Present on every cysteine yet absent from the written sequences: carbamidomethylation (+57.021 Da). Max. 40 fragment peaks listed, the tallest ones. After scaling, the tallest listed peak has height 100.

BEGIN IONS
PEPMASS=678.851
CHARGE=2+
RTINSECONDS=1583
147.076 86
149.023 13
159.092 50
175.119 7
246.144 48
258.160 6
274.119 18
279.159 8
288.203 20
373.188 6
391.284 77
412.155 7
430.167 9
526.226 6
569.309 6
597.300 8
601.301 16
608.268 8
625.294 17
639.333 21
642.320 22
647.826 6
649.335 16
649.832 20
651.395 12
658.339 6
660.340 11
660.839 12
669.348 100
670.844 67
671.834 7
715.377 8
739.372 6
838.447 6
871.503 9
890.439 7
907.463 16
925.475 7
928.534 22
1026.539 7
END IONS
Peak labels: y1 (147.076) | imm(W) (159.092) | y2 (246.144) | VSW internal (373.188) | PVSWV internal (569.309) | y5-NH3 (601.301) | b6-NH3 (625.294) | b6 (642.320) | y6 (715.377) | b7 (739.372) | b8 (838.447) | b9-H2O (907.463) | b9 (925.475)
Rank 1: VSLNNNPVSWVQ
How sure: very strong
Close rivals: none
Calculated monoisotopic mass: 1355.6834 Da
Matched intensity: 37%
Measured neutral mass: 1355.687 Da
Cleavage: one end was not made by the enzyme

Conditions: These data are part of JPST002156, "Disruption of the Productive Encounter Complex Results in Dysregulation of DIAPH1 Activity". Material from Homo sapiens was analysed. Conditions of this sample: material: recombinant DIAPH1 DID-DAD protein complex; treatment: cross-linker BS3 (bis(sulfosuccinimidyl)suberate); extract: SDS-PAGE band, in-gel trypsin digest. Cleavage enzyme: trypsin. MS2 spectra: HCD, acquired on LTQ Orbitrap Velos.